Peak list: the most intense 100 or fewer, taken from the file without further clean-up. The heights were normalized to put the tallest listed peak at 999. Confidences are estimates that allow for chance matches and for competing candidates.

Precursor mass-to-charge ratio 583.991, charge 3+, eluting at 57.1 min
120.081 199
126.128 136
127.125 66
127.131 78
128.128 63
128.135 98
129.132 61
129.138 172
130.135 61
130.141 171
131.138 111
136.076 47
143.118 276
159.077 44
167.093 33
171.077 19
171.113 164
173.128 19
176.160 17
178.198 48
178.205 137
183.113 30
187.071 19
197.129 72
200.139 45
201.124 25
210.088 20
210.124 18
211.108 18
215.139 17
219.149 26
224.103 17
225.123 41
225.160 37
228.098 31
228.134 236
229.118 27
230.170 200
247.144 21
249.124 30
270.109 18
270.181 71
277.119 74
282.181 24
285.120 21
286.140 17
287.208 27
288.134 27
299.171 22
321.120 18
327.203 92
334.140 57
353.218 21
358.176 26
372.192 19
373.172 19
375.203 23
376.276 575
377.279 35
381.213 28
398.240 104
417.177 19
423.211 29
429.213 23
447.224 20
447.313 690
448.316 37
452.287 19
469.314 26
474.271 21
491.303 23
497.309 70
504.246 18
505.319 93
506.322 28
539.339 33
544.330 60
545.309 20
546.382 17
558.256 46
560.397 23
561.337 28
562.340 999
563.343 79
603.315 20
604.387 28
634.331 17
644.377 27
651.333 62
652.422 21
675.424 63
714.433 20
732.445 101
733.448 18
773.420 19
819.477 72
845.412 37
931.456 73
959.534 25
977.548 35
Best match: AVVQVFEGTSGIDAK[+229.1629] 0.99
Theoretical neutral mass: 1748.9512 Da; Intensity explained: 80%; Backbone bonds with an ion: 12 of 14; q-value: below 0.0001; Protein: V-type proton ATPase subunit B, brain isoform (Atp6v1b2, P62814); Neutral mass: 1748.951 Da; Residues the ladder does not order: A1-V2, G8-T9
Ions assigned: 120.081 immonium F, 126.128 reporter ion, 127.125 reporter ion, 127.131 reporter ion, 128.128 reporter ion, 128.135 reporter ion, 129.132 reporter ion, 129.138 reporter ion, 130.135 reporter ion, 130.141 reporter ion, 131.138 reporter ion, 143.118 a2, 159.077 internal GT, 171.113 b2, 187.071 internal EG, 200.139 internal VQ-CO, 201.124 internal ID-CO, 219.149 internal VF-CO, 228.134 internal VQ, 229.118 internal ID, 230.170 tag ion, 247.144 internal VF, 249.124 internal FE-CO, 270.181 b3, 277.119 internal FE, 286.140 internal GID, 327.203 internal VVQ, 334.140 internal FEG, 373.172 internal SGID, 375.203 internal QVF, 376.276 y1, 377.279 y1 M+1, 381.213 b4-NH3, 398.240 b4, 447.313 y2, 448.316 y2 M+1, 469.314 a5, 474.271 internal VQVF, 497.309 b5, 504.246 internal QVFE, 544.330 y3-H2O, 545.309 y3-NH3, 562.340 y3, 563.343 y3 M+1, 644.377 b6, 675.424 y4, 714.433 y5-H2O, 732.445 y5, 733.448 y5 M+1, 773.420 b7, 819.477 y6, 959.534 y8-H2O, 977.548 y8

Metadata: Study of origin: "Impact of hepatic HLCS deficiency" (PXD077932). The sample was prepared from Mus musculus. Recorded for this sample: run type: fraction series; material: liver; genotype: Hlcs floxed; time: 24 h fasted; tmt mix: eGFP-injected control and iCre-injected Hlcs liver knockout; fraction: 16. The proteins underwent trypsin digestion. MS2 spectra: HCD, acquired on Orbitrap Fusion Lumos.